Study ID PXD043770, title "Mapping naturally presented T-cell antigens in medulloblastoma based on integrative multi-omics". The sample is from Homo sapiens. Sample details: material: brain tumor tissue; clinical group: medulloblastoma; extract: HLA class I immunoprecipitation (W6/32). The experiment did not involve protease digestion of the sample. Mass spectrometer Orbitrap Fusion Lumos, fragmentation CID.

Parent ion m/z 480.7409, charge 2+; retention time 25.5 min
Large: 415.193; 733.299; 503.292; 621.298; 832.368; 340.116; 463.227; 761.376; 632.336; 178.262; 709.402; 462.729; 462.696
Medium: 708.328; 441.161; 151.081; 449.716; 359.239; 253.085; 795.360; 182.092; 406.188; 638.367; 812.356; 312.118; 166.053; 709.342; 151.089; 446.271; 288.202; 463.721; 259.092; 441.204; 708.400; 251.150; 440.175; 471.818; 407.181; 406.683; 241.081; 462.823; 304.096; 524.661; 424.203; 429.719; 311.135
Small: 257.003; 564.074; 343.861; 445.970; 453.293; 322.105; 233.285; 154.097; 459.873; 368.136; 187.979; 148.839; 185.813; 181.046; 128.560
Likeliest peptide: QAEEGSARL
Estimated confidence: 99%
Modified residues: none
Precursor mass error: +0.0 ppm
Bonds covered: 7 of 8
Organism: Homo sapiens
Fragment annotation: b2-18 at 182.092, y2 at 288.202, b3-18 at 311.135, b3-17 at 312.118, y3 at 359.239, b8-18^2+ at 406.188, b8-17^2+ at 406.683, b8-17^2+ isotope at 407.181, b8^2+ at 415.193, b4-18 at 440.175, b4-17 at 441.161, y4 at 446.271, y5 at 503.292, y6 at 632.336, y7 at 761.376, b8-17 at 812.356